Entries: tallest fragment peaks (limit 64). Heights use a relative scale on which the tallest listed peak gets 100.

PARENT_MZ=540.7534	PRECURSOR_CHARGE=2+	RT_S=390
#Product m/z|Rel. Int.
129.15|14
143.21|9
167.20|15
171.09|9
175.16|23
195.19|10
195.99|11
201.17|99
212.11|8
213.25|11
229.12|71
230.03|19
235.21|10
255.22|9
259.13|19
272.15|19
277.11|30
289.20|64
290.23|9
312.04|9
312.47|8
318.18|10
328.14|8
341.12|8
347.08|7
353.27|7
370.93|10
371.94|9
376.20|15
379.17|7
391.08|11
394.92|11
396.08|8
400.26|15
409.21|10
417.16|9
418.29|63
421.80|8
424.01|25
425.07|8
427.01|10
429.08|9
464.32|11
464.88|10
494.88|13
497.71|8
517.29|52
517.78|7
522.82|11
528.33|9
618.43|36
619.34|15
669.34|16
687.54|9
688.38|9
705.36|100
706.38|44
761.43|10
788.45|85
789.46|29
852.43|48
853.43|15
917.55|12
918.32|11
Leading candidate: VEM(+15.99)STVENR
Estimated probability: 0.99
Not ruled out: none in contention
Mods: oxidation on M3 | Chemical formula: C42H73N13O18S | Theoretical neutral mass: 1079.4917 Da | Mass error: +0.5 ppm | Backbone bonds with an ion: 7 of 8 | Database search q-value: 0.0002 | Stretches of unproven order: V1-E2
Peak identities:
- y1+, 175.16
- y2+, 289.20
- y3+, 418.29
- y4+, 517.29
- y4++, 259.13
- y5+, 618.43
- y6+, 705.36
- y6++, 353.27
- y7+, 852.43
- b2+, 229.12
- b3+, 376.20
- y2-NH3+, 272.15
- y3-H2O+, 400.26
- y6-NH3+, 688.38
- a2+, 201.17
- y5+ 13C, 619.34
- y6+ 13C, 706.38
- y7+ 13C, 853.43

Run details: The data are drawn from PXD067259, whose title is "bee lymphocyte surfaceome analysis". The specimen is from Apis mellifera. Conditions of this sample: material: hemocytes; extract: cell-surface tryptic shaving peptides. The sample was digested using trypsin. Acquired on Orbitrap Exploris 240 with HCD. Fragment m/z values are accurate only to about 0.5.